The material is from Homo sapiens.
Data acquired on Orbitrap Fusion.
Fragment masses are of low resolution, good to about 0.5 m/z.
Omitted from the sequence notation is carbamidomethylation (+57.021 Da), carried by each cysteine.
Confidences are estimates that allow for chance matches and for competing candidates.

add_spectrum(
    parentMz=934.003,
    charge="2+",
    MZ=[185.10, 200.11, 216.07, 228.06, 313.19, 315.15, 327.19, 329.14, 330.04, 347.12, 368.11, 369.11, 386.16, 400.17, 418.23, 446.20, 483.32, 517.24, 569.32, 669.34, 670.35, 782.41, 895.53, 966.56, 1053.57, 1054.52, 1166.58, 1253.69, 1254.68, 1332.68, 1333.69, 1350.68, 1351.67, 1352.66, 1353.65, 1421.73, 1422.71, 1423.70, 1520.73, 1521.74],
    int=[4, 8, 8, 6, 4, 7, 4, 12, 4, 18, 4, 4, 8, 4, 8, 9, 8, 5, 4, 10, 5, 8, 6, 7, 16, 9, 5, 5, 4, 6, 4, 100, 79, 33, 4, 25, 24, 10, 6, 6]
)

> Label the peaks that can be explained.
185.10: y1, 313.19: y3, 329.14: b3-H2O, 347.12: b3, 418.23: a4, 446.20: b4, 483.32: y5, 517.24: b5, 669.34: y7, 670.35: y7 13C, 782.41: y8, 895.53: y9, 966.56: y10, 1053.57: y11, 1054.52: y11 13C, 1166.58: y12, 1253.69: y13, 1254.68: y13 13C, 1332.68: y14-H2O, 1350.68: y14, 1351.67: y14 13C, 1421.73: y15, 1422.71: y15 13C, 1520.73: y16, 1521.74: y16 13C

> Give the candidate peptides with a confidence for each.
MSQVAPSLSALIGEAVGAR[+10.0083], probability 99%

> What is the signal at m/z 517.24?
m/z 517.24 corresponds to b5, i.e. the first 5 residues (MSQVA), charge 1+.